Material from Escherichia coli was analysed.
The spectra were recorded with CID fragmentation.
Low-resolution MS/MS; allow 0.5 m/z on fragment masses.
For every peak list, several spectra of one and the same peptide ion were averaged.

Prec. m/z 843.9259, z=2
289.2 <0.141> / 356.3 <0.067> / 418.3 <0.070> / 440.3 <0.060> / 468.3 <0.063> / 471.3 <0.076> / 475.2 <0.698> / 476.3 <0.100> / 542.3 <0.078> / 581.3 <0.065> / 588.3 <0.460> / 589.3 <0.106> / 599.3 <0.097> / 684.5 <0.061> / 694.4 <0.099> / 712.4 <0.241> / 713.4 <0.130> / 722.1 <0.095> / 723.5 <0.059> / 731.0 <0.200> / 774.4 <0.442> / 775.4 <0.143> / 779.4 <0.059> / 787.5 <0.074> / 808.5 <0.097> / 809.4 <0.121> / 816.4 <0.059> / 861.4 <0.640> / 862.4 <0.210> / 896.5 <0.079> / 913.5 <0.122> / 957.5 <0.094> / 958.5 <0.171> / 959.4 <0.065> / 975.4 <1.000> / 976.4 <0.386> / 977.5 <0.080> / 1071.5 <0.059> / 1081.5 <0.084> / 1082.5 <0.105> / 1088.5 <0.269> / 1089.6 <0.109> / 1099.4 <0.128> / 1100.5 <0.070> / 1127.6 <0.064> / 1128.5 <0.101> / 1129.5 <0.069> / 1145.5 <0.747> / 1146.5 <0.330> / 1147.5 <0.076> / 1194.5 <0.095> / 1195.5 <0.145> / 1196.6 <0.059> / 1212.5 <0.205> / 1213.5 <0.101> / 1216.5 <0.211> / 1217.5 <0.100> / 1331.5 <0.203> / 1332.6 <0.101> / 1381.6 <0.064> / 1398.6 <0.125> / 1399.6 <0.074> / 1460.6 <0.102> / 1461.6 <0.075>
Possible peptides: {"LLEDAGLNSWLGEGGR": 0.99}
Molecular formula: C73H115N21O25
Bonds covered: 13 of 15
Protein: Glutathione/L-cysteine transport system ATP-binding/permease protein CydC (cydC, P23886)
Residues: 458-473
Taxon: Escherichia coli
Ion assignments:
289.2,y3
356.3,b3
418.3,y4
471.3,b4
475.2,y5
476.3,y5 13C
542.3,b5
581.3,b6-H2O
588.3,y6
589.3,y6 13C
599.3,b6
684.5,a7
694.4,b7-H2O
712.4,b7
713.4,b7 13C
731.0,y14 2+
774.4,y7
775.4,y7 13C
787.5,y15 2+
808.5,b8-H2O
809.4,b8-NH3
861.4,y8
862.4,y8 13C
896.5,b9-NH3
913.5,b9
957.5,y9-H2O
975.4,y9
976.4,y9 13C
1081.5,b10-H2O
1082.5,b10-NH3
1088.5,y10
1089.6,y10 13C
1099.4,b10
1100.5,b10 13C
1127.6,y11-H2O
1128.5,y11-NH3
1129.5,y11-NH3 13C
1145.5,y11
1146.5,y11 13C
1194.5,b11-H2O
1195.5,b11-NH3
1196.6,b11-NH3 13C
1212.5,b11
1213.5,b11 13C
1216.5,y12
1217.5,y12 13C
1331.5,y13
1332.6,y13 13C
1381.6,b13-NH3
1398.6,b13
1399.6,b13 13C
1460.6,y14
1461.6,y14 13C